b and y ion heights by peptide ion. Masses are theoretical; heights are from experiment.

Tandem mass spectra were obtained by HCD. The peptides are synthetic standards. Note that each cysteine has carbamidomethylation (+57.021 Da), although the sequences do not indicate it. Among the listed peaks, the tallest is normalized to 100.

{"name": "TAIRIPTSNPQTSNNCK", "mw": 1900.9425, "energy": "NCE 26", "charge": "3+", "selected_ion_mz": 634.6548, "peak_list": [[147.113, 3, "y1"], [173.092, 7, "b2"], [307.143, 4, "y2"], [326.711, 2, "b6 2+"], [377.235, 3, "b7 2+"], [421.186, 3, "y3"], [426.187, 1, "y7 2+"], [442.277, 4, "b4"], [474.714, 100, "y8 2+"], [477.772, 5, "b9 2+"], [526.298, 4, "b10 2+"], [531.735, 3, "y9 2+"], [535.229, 5, "y4"], [555.361, 12, "b5"], [590.328, 2, "b11 2+"], [622.261, 17, "y5"], [640.852, 3, "b12 2+"], [674.302, 3, "y12 2+"], [723.309, 41, "y6"], [753.462, 7, "b7"], [808.894, 1, "y14 2+"], [840.494, 11, "b8"], [851.368, 8, "y7"], [865.436, 8, "y15 2+"], [900.955, 1, "y16 2+"], [948.420, 26, "y8"], [954.537, 69, "b9"]]}

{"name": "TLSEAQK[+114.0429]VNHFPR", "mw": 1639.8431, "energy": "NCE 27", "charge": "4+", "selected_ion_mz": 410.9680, "peak_list": [[175.119, 9, "y1"], [215.139, 23, "b2"], [272.172, 27, "y2"], [278.653, 8, "y4 2+"], [335.675, 6, "y5 2+"], [385.209, 14, "y6 2+"], [404.220, 5, "y9 3+"], [419.240, 23, "y3"], [431.214, 2, "b4"], [457.233, 5, "b11 3+"], [476.244, 16, "y11 3+"], [489.584, 2, "b12 3+"], [506.278, 41, "y7 2+"], [543.283, 3, "b9 2+"], [556.299, 11, "y4"], [570.307, 16, "y8 2+"], [605.826, 100, "y9 2+"], [670.342, 34, "y5"], [685.347, 4, "b11 2+"], [713.863, 19, "y11 2+"], [769.410, 11, "y6"], [770.405, 4, "y12 2+"], [1011.548, 5, "y7"]]}

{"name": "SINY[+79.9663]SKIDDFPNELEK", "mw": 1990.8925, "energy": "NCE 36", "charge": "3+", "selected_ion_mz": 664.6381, "peak_list": [[147.113, 32, "y1"], [201.123, 39, "b2"], [276.155, 23, "y2"], [315.166, 4, "b3"], [365.193, 12, "y6 2+"], [389.239, 26, "y3"], [518.282, 11, "y4"], [558.196, 3, "b4"], [558.734, 3, "b9 2+"], [632.325, 18, "y5"], [674.343, 4, "y11 2+"], [717.859, 5, "y12 2+"], [729.378, 100, "y6"], [839.374, 9, "y13 2+"], [876.446, 46, "y7"], [896.396, 17, "y14 2+"], [991.473, 23, "y8"], [1106.500, 42, "y9"], [1116.461, 8, "b9"], [1219.584, 32, "y10"], [1347.679, 4, "y11"], [1434.711, 8, "y12"]]}

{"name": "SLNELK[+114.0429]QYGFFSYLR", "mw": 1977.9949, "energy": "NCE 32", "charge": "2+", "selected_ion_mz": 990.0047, "peak_list": [[175.119, 16, "y1"], [201.123, 13, "b2"], [288.203, 8, "y2"], [315.166, 19, "b3"], [444.209, 36, "b4"], [451.266, 9, "y3"], [538.298, 21, "y4"], [557.293, 9, "b5"], [685.367, 25, "y5"], [711.862, 6, "y10 2+"], [768.404, 3, "y11 2+"], [799.431, 9, "b6"], [832.435, 14, "y6"], [832.925, 2, "y12 2+"], [889.457, 81, "y7"], [927.489, 3, "b7"], [1052.520, 87, "y8"], [1090.553, 2, "b8"], [1180.579, 100, "y9"], [1422.716, 59, "y10"], [1535.801, 19, "y11"], [1664.843, 5, "y12"], [1778.886, 4, "y13"]]}

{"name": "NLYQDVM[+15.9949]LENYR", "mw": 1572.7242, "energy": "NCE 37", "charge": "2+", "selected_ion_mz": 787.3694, "peak_list": [[175.119, 51, "y1"], [228.134, 100, "b2"], [338.182, 33, "y2"], [391.198, 72, "b3"], [421.197, 1, "y6 2+"], [452.225, 75, "y3"], [581.268, 52, "y4"], [634.283, 1, "b5"], [694.352, 72, "y5"], [841.387, 33, "y6"], [940.456, 30, "y7"], [1055.483, 34, "y8"], [1183.541, 16, "y9"], [1346.604, 13, "y10"]]}

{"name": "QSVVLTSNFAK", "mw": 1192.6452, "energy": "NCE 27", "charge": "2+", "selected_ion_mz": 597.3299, "peak_list": [[216.098, 21, "b2"], [218.150, 6, "y2"], [315.166, 25, "b3"], [365.218, 4, "y3"], [390.716, 2, "y7 2+"], [414.235, 8, "b4"], [440.250, 2, "y8 2+"], [479.261, 6, "y4"], [527.319, 2, "b5"], [566.293, 28, "y5"], [667.341, 90, "y6"], [780.425, 100, "y7"], [879.493, 58, "y8"], [978.562, 27, "y9"], [1065.594, 9, "y10"]]}

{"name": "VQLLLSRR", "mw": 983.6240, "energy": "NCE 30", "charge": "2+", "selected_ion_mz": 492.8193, "peak_list": [[175.119, 60, "y1"], [228.134, 100, "b2"], [266.172, 2, "y4 2+"], [322.714, 8, "y5 2+"], [331.220, 3, "y2"], [341.218, 41, "b3"], [379.256, 26, "y6 2+"], [418.252, 14, "y3"], [443.285, 50, "y7 2+"], [454.302, 9, "b4"], [531.336, 25, "y4"], [567.386, 3, "b5"], [644.420, 24, "y5"], [654.419, 1, "b6"], [757.504, 37, "y6"], [810.520, 20, "b7"], [885.563, 2, "y7"]]}

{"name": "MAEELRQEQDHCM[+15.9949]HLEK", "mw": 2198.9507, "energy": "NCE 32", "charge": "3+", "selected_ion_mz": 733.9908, "peak_list": [[147.113, 74, "y1"], [203.085, 71, "b2"], [276.155, 51, "y2"], [332.127, 39, "b3"], [389.239, 46, "y3"], [485.715, 41, "y7 2+"], [526.298, 32, "y4"], [684.304, 66, "b11 2+"], [764.319, 46, "b12 2+"], [833.364, 33, "y6"], [837.837, 27, "b13 2+"], [906.367, 100, "b14 2+"], [962.909, 45, "b15 2+"], [999.444, 60, "y15 2+"], [1034.962, 83, "y16 2+"], [1230.542, 83, "b10"]]}

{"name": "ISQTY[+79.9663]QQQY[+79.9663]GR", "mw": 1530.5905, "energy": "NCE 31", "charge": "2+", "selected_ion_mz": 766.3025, "peak_list": [[175.119, 8, "y1"], [201.123, 10, "b2"], [232.140, 48, "y2"], [329.182, 7, "b3"], [475.170, 63, "y3"], [602.215, 12, "y8 2+"], [603.229, 51, "y4"], [709.760, 25, "y10 2+"], [731.287, 9, "y5"], [859.346, 7, "y6"], [1102.375, 74, "y7"], [1203.423, 100, "y8"]]}

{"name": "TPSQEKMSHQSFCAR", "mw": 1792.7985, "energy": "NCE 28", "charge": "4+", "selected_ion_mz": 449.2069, "peak_list": [[175.119, 7, "y1"], [199.108, 4, "b2"], [246.156, 8, "y2"], [375.164, 2, "y9 3+"], [384.677, 3, "y6 2+"], [385.513, 3, "b10 3+"], [406.187, 16, "y3"], [414.198, 4, "b4"], [414.524, 4, "b11 3+"], [445.208, 8, "b8 2+"], [453.206, 8, "y7 2+"], [496.722, 5, "y8 2+"], [513.737, 4, "b9 2+"], [532.573, 36, "y13 3+"], [553.255, 22, "y4"], [562.242, 14, "y9 2+"], [564.924, 100, "y14 3+"], [621.283, 4, "b11 2+"], [626.290, 4, "y10 2+"], [640.287, 34, "y5"], [690.811, 10, "y11 2+"], [754.840, 5, "y12 2+"], [768.346, 13, "y6"], [798.356, 19, "y13 2+"], [810.351, 2, "b14 2+"], [992.437, 3, "y8"]]}

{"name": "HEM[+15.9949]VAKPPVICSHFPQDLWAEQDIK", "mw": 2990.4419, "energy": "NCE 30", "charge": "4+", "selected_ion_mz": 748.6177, "peak_list": [[147.113, 38, "y1"], [260.197, 46, "y2"], [267.109, 44, "b2"], [405.202, 50, "b7 2+"], [414.144, 8, "b3"], [501.580, 12, "b13 3+"], [503.263, 31, "b9 2+"], [513.213, 25, "b4"], [550.602, 8, "b14 3+"], [584.250, 48, "b5"], [625.640, 6, "b16 3+"], [632.325, 12, "y5"], [663.982, 100, "b17 3+"], [671.836, 69, "y11 2+"], [683.336, 21, "b12 2+"], [701.677, 23, "b18 3+"], [703.362, 62, "y6"], [712.345, 46, "b6"], [745.370, 21, "y12 2+"], [751.866, 48, "b13 2+"], [760.709, 54, "y19 3+"], [825.400, 62, "b14 2+"], [889.441, 75, "y7"], [993.973, 23, "y16 2+"], [995.469, 25, "b17 2+"], [1002.525, 23, "y8"], [1052.011, 19, "b18 2+"], [1092.033, 29, "y18 2+"], [1117.552, 33, "y9"], [1140.560, 33, "y19 2+"], [1245.611, 10, "y10"], [1342.664, 58, "y11"]]}